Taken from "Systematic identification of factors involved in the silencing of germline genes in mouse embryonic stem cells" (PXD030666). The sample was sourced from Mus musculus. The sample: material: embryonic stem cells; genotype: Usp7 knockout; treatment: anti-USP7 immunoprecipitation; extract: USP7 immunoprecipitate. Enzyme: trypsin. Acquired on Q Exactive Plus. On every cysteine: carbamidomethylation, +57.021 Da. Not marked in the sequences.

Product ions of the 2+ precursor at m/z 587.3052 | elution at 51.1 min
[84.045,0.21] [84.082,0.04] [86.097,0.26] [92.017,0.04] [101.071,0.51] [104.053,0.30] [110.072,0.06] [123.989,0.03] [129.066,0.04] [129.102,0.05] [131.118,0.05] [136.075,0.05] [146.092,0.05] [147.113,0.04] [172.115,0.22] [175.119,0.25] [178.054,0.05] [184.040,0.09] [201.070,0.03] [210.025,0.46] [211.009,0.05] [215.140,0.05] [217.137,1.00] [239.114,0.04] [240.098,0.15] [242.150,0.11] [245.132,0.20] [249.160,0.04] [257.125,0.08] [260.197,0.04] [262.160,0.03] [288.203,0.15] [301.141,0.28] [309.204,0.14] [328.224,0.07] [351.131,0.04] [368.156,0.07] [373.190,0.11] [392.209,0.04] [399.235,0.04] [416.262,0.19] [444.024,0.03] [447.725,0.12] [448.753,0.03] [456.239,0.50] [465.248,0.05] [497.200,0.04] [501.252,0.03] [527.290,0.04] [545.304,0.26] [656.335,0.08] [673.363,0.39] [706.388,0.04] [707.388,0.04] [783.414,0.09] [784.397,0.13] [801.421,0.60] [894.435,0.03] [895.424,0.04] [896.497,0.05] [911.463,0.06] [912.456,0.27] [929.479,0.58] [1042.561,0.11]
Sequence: MLQQQEQLR
Estimated probability: 99%
Elemental formula: C48H84N16O16S | Theoretical neutral mass: 1172.5972 Da | Share of listed intensity explained: 71% | Bonds covered: 8 of 8 | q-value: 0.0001 | Protein: Pericentriolar material 1 protein (Pcm1, Q9R0L6) | Location: 286-294 | Protein's organism: Mus musculus | Precursor neutral mass: 1172.596 Da
Peak labels: 84.05 is immonium E-H2O | 86.10 is immonium L/I | 101.07 is immonium Q | 104.05 is immonium M | 175.12 is y1 | 217.14 is a2 | 242.15 is internal-LQ | 245.13 is b2 | 257.13 is internal-QQ | 288.20 is y2 | 373.19 is b3 | 392.21 is y6-H2O(2+) | 399.24 is y3-NH3 | 416.26 is y3 | 456.24 is y7-H2O(2+) | 465.25 is y7(2+) | 501.25 is b4 | 527.29 is y4-H2O | 545.30 is y4 | 656.34 is y5-NH3 | 673.36 is y5 | 783.41 is y6-H2O | 784.40 is y6-NH3 | 801.42 is y6 | 911.46 is y7-H2O | 912.46 is y7-NH3 | 929.48 is y7 | 1042.56 is y8